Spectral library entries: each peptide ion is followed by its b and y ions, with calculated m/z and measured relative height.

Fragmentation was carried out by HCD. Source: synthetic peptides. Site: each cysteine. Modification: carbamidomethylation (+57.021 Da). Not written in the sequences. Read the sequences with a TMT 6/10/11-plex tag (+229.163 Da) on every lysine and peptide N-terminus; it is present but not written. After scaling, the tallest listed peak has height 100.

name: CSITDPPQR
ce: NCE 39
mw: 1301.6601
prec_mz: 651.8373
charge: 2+
mzs: [175.119, 390.201, 400.230, 477.233, 497.283, 590.317, 691.365, 806.392]
intensities: [5, 6, 2, 6, 100, 4, 3, 45]
ion: ["y(1)", "b(1)", "y(3)", "b(2)", "y(4)", "b(3)", "b(4)", "b(5)"]

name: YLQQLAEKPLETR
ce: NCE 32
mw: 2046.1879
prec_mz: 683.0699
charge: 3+
mzs: [175.119, 276.167, 393.234, 405.209, 486.806, 506.318, 518.293, 551.327, 586.845, 615.346, 634.376, 643.388, 707.417, 716.932, 762.435, 765.458, 771.446, 822.000, 827.988, 875.519, 886.522, 937.045, 946.556, 972.604, 1075.599, 1101.646, 1172.684, 1285.768, 1413.826]
intensities: [23, 100, 21, 3, 25, 17, 1, 5, 8, 23, 19, 7, 6, 51, 21, 2, 11, 9, 15, 7, 52, 11, 81, 4, 8, 4, 5, 2, 1]
ion: ["y(1)", "y(2)", "b(1)", "y(3)", "y(6)++", "b(2)", "y(4)", "y(7)++", "y(8)++", "y(5)", "b(3)", "y(9)++", "y(10)++", "b(8)++", "b(4)", "b(9)++", "y(11)++", "b(10)++", "y(12)++", "b(5)", "b(11)++", "b(12)++", "b(6)", "y(6)", "b(7)", "y(7)", "y(8)", "y(9)", "y(10)"]

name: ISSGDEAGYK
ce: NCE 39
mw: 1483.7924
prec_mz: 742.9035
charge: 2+
mzs: [343.254, 376.276, 430.286, 517.318, 539.339, 574.340, 596.361, 667.398, 689.367, 796.440, 818.409, 889.446, 911.467, 946.468, 968.489, 1055.521, 1109.531, 1142.553]
intensities: [100, 83, 40, 18, 27, 10, 55, 42, 90, 52, 35, 21, 9, 21, 14, 15, 9, 45]
ion: ["b(1)", "y(1)", "b(2)", "b(3)", "y(2)", "b(4)", "y(3)", "y(4)", "b(5)", "y(5)", "b(6)", "b(7)", "y(6)", "b(8)", "y(7)", "y(8)", "b(9)", "y(9)"]

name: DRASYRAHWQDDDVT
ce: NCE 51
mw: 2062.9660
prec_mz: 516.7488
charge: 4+
mzs: [110.071, 120.066, 219.134, 251.153, 286.671, 326.849, 345.197, 396.214, 411.719, 458.241, 489.770, 500.927, 525.288, 539.269, 577.611, 593.818, 686.857, 822.431]
intensities: [100, 85, 2, 11, 1, 6, 22, 11, 3, 10, 9, 5, 9, 6, 2, 9, 3, 5]
ion: ["imm. H", "y(1)", "y(2)", "b(2)++", "b(3)++", "b(6)+++", "b(1)", "b(8)+++", "b(5)++", "b(9)+++", "b(6)++", "b(10)+++", "b(7)++", "b(11)+++", "b(12)+++", "b(8)++", "b(9)++", "b(5)"]

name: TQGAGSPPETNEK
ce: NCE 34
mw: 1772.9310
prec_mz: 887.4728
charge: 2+
mzs: [331.218, 376.276, 459.276, 473.756, 505.318, 516.298, 522.282, 587.335, 619.361, 644.357, 720.409, 722.367, 731.389, 828.441, 849.452, 946.504, 1043.557, 1054.537, 1130.589, 1155.584, 1187.611, 1258.648, 1269.627, 1315.669, 1398.670, 1443.728]
intensities: [31, 44, 30, 2, 15, 20, 22, 32, 13, 28, 28, 3, 100, 3, 5, 17, 88, 11, 9, 4, 18, 4, 3, 13, 8, 5]
ion: ["b(1)", "y(1)", "b(2)", "y(6)++", "y(2)", "b(3)", "y(7)++", "b(4)", "y(3)", "b(5)", "y(4)", "y(12)++", "b(6)", "b(7)", "y(5)", "y(6)", "y(7)", "b(9)", "y(8)", "b(10)", "y(9)", "y(10)", "b(11)", "y(11)", "b(12)", "y(12)"]

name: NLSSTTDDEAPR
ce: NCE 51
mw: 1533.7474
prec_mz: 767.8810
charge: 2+
mzs: [175.119, 272.172, 343.209, 344.213, 457.297, 472.251, 544.329, 587.278, 631.361, 702.305, 732.409, 948.484, 1063.510]
intensities: [70, 36, 40, 100, 31, 40, 27, 14, 14, 1, 4, 3, 3]
ion: ["y(1)", "y(2)", "y(3)", "b(1)", "b(2)", "y(4)", "b(3)", "y(5)", "b(4)", "y(6)", "b(5)", "b(7)", "b(8)"]

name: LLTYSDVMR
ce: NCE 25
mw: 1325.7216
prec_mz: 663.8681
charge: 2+
mzs: [175.119, 306.159, 343.254, 405.228, 456.338, 557.386, 607.287, 720.449, 770.350, 807.481, 871.398, 922.508, 984.482, 1021.577, 1152.617]
intensities: [30, 4, 37, 100, 18, 9, 3, 4, 4, 2, 11, 52, 15, 10, 7]
ion: ["y(1)", "y(2)", "b(1)", "y(3)", "b(2)", "b(3)", "y(5)", "b(4)", "y(6)", "b(5)", "y(7)", "b(6)", "y(8)", "b(7)", "b(8)"]

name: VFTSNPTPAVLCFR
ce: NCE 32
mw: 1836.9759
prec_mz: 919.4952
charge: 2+
mzs: [175.119, 322.187, 329.239, 476.307, 482.218, 577.355, 595.302, 664.387, 694.370, 778.430, 862.460, 875.482, 963.508, 976.530, 1060.561, 1144.620, 1174.604, 1243.688, 1261.636, 1362.683, 1509.752, 1516.803, 1663.872]
intensities: [62, 6, 100, 45, 7, 36, 11, 31, 6, 77, 37, 5, 7, 35, 80, 9, 24, 10, 28, 31, 53, 2, 7]
ion: ["y(1)", "y(2)", "b(1)", "b(2)", "y(3)", "b(3)", "y(4)", "b(4)", "y(5)", "b(5)", "y(7)", "b(6)", "y(8)", "b(7)", "y(9)", "b(9)", "y(10)", "b(10)", "y(11)", "y(12)", "y(13)", "b(12)", "b(13)"]

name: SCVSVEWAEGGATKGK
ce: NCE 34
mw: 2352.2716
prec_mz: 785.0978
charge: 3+
mzs: [317.202, 376.276, 395.781, 433.297, 446.305, 477.233, 481.824, 510.334, 538.845, 576.301, 603.366, 638.885, 663.333, 731.925, 762.402, 790.555, 796.446, 845.980, 889.496, 891.444, 891.603, 939.030, 960.998, 962.640, 989.509, 1019.046, 1076.683, 1077.524, 1148.561, 1205.725, 1276.763, 1462.842, 1591.884]
intensities: [29, 33, 12, 43, 31, 35, 15, 27, 100, 35, 38, 34, 40, 55, 45, 13, 33, 11, 28, 81, 11, 11, 14, 5, 5, 10, 22, 9, 13, 12, 10, 3, 3]
ion: ["b(1)", "y(1)", "y(3)++", "y(2)", "y(4)++", "b(2)", "y(5)++", "y(6)++", "y(7)++", "b(3)", "y(8)++", "y(9)++", "b(4)", "y(10)++", "b(5)", "y(3)", "y(11)++", "y(12)++", "y(13)++", "b(6)", "y(4)", "y(14)++", "b(14)++", "y(5)", "b(15)++", "y(15)++", "y(7)", "b(7)", "b(8)", "y(8)", "y(9)", "y(10)", "y(11)"]

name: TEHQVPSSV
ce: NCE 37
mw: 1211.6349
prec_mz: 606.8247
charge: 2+
mzs: [118.086, 205.118, 292.150, 331.218, 363.193, 389.203, 412.727, 460.260, 461.253, 488.271, 504.769, 597.319, 725.378, 824.446]
intensities: [2, 12, 9, 3, 100, 52, 20, 17, 3, 3, 1, 50, 69, 34]
ion: ["y(1)", "y(2)", "y(3)", "b(1)", "b(4)++", "y(4)", "b(5)++", "b(2)", "b(6)++", "y(5)", "b(7)++", "b(3)", "b(4)", "b(5)"]

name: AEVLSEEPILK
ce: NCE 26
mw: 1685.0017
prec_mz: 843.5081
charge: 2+
mzs: [301.207, 376.276, 430.250, 489.360, 529.318, 602.444, 642.402, 699.497, 729.434, 828.539, 858.477, 957.582, 987.520, 1044.614, 1084.572, 1157.698, 1197.656, 1256.766, 1310.740, 1385.809]
intensities: [17, 50, 43, 28, 54, 3, 57, 100, 20, 33, 33, 17, 87, 51, 6, 38, 22, 20, 21, 16]
ion: ["b(1)", "y(1)", "b(2)", "y(2)", "b(3)", "y(3)", "b(4)", "y(4)", "b(5)", "y(5)", "b(6)", "y(6)", "b(7)", "y(7)", "b(8)", "y(8)", "b(9)", "y(9)", "b(10)", "y(10)"]

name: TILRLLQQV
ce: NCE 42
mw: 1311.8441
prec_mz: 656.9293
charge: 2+
mzs: [118.086, 246.145, 331.218, 357.247, 413.789, 444.302, 470.331, 534.361, 557.386, 598.390, 713.487, 756.473, 869.557, 939.655, 982.641, 1067.714]
intensities: [9, 15, 62, 64, 15, 100, 21, 49, 49, 34, 9, 9, 21, 17, 28, 11]
ion: ["y(1)", "y(2)", "b(1)", "b(4)++", "b(5)++", "b(2)", "b(6)++", "b(7)++", "b(3)", "b(8)++", "b(4)", "y(6)", "y(7)", "b(6)", "y(8)", "b(7)"]